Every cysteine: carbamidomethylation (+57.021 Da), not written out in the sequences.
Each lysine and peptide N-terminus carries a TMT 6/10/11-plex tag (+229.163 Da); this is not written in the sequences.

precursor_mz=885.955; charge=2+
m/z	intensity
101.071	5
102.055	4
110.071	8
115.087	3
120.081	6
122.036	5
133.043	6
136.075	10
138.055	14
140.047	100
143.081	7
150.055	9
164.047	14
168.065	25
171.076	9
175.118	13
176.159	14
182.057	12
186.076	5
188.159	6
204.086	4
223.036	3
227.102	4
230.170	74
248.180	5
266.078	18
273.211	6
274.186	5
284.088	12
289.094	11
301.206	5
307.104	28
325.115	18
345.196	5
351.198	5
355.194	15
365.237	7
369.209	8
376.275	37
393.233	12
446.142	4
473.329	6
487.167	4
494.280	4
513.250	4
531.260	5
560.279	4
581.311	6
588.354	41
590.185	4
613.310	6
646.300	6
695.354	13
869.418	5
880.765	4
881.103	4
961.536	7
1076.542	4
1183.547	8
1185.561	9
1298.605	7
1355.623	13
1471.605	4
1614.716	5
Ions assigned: 376.275 (y1 +K); 588.354 (y3 +PD); 1076.542 (y7); 393.233 (b1 +Y); 494.280 (b2 +T); 581.311 (b3 +S); 695.354 (b4 +N); 1183.547 (b8); 365.237 (a1); 102.055 (imm E); 120.081 (imm F); 136.075 (imm Y); 230.170 (whole tag)
Peptide call: YTSNPEFDPDK
Assignment confidence: almost certain
Modified residues: only the fixed ones; Chemical formula: C74[13C]8H121N15[15N]2O26; Calculated monoisotopic mass: 1769.8878 Da; Share of listed intensity explained: 31%; Backbone bonds with an ion: 6 of 10; Precursor neutral mass: 1769.895 Da

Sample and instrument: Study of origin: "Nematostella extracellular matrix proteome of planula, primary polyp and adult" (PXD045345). The sample under study is from Nematostella vectensis. The sample: material: decellularized mesoglea (extracellular matrix). Enzymatic digestion was performed using trypsin. The experiment used Q Exactive as its mass spectrometer.